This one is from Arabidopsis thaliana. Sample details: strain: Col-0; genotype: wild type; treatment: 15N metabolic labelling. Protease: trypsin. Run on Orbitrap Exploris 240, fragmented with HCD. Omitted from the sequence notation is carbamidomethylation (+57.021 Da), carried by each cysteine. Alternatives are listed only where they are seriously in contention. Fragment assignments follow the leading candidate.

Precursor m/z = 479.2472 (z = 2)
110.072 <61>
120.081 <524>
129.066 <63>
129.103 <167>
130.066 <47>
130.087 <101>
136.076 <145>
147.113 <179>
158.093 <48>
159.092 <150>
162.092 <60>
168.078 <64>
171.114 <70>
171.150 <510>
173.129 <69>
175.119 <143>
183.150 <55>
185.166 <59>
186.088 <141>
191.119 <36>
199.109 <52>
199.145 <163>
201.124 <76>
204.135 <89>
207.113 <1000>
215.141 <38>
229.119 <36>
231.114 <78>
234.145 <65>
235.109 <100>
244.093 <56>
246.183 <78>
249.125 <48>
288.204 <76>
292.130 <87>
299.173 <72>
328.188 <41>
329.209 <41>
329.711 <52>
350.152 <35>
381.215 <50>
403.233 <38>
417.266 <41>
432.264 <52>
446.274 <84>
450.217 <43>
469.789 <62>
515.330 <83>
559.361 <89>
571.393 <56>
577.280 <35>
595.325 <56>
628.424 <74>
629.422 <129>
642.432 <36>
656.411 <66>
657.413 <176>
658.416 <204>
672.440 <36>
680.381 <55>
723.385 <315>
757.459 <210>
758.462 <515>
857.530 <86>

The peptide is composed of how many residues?
8 residues in total.

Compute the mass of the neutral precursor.
M = (m/z − 1.00728) × 2 = 956.480 Da.

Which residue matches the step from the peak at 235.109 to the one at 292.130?
The peaks are 57.021 apart, matching glycine (G) with residue mass 57.021.

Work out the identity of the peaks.
147.113 is y1 +K; 246.183 is y2 +V; 432.264 is y3 +W; 595.325 is y4 +Y; 723.385 is y6 +GA; 235.109 is b2 +SF; 292.130 is b3 +G; 129.103 is y1-18; 130.087 is y1-17; 207.113 is a2; 120.081 is imm(F); 136.076 is imm(Y); 159.092 is imm(W)

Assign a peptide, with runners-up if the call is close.
SFGAYWVK - very strong, 99%
Probable second peptide in the scan: QGIPLITGR, charge 2, m/z 477.79; its peaks: 175.119 is y1; 186.088 is b2; 299.173 is b3; 446.274 is y4; 559.361 is y5; 656.411 is y6